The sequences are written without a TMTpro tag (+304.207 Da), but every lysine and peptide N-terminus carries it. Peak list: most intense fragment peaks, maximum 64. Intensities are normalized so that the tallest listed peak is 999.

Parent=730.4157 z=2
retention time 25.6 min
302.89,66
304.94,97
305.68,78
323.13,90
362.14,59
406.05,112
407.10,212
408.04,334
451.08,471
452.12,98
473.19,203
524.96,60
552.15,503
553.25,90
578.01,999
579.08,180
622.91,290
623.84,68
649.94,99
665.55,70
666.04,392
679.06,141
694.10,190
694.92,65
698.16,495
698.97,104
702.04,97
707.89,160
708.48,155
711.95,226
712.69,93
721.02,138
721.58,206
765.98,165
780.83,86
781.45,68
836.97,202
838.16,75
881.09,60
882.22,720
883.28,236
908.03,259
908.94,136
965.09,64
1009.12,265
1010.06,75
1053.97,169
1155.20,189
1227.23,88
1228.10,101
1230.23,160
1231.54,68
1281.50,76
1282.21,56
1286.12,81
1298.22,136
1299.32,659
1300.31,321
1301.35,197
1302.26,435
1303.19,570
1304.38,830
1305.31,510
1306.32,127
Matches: {"TGDTSAATK": 0.99}
Modified residues: only the fixed ones
Formula: C49[13C]14H108N12[15N]4O22
Calculated monoisotopic mass: 1458.8175 Da
Precursor error: -0.5 ppm
Backbone bonds with an ion: 7 of 8
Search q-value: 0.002
Termini: one end was not made by the enzyme
Order taken from the database: G2-D3
Marked peaks: 451.08 (y1), 552.15 (y2), 622.91 (y3), 694.10 (y4), 882.22 (y6), 406.05 (b1), 578.01 (b3), 679.06 (b4), 765.98 (b5), 836.97 (b6), 908.03 (b7), 1009.12 (b8), 721.02 (p-H2O^2+), 452.12 (y1 13C), 553.25 (y2 13C), 579.08 (b3 13C), 623.84 (y3 13C), 694.92 (y4 13C), 838.16 (b6 13C), 883.28 (y6 13C), 908.94 (b7 13C), 1010.06 (b8 13C)

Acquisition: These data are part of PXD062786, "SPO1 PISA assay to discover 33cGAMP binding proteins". The material is from Bacillus phage SPO1. The study asks which proteins in Bacillus phage SPO1-infected cell lysate bind the bacterial immune signal 3′3′-cGAMP, as part of discovering the anti-CBASS protein Acb4. Lysates were incubated with buffer, 3′3′-cGAMP or 3′3′-cGG, heated across a temperature gradient, and the soluble proteins were compared by TMT-multiplexed proteome integral solubility alteration (PISA) proteomics. Proteins were cut into peptides with trypsin. The mass spectrometer used was Orbitrap Eclipse, with CID as the fragmentation method. Expect fragment mass errors of up to 0.5 m/z.